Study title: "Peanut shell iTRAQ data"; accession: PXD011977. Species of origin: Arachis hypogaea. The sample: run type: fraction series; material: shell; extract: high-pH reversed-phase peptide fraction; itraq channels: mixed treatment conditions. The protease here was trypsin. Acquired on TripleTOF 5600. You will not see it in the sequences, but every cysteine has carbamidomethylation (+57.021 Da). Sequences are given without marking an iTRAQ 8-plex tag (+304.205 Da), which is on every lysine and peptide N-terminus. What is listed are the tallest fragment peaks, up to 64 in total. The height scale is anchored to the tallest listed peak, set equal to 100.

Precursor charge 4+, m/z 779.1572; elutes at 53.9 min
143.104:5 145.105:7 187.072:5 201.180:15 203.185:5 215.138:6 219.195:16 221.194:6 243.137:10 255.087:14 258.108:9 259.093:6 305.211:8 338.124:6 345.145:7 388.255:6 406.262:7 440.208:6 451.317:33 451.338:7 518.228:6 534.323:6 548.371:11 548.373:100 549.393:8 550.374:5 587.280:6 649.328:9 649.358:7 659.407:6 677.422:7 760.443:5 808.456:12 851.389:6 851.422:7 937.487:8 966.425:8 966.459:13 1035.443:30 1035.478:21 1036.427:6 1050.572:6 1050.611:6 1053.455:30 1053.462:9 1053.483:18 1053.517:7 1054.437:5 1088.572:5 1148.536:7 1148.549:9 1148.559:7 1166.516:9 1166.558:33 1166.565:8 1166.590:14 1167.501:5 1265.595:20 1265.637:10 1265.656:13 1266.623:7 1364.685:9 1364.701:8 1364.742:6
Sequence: TQDSDDSLVVLESGEALLEMEPK
Probability correct: 99%
Modifications: only the fixed ones | Share of listed intensity explained: 33% | Cleavages seen: 15 of 22 | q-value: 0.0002 | Protein's organism: Arachis hypogaea | Observed mass: 3112.600 Da
Fragment assignments: int GEA (258.108); intact tag (305.211); b1 (406.262); y1 (451.317); b2 (534.323); y2 (548.371); b3 (649.358); y3-18 (659.407); y3 (677.422); y4 (808.456); b5 (851.389); y5 (937.487); b6 (966.425); b7-18 (1035.443); b7-17 (1036.427); y6 (1050.572); b7 (1053.462); b8-18 (1148.536); b8 (1166.558); b9 (1265.637); b10 (1364.685)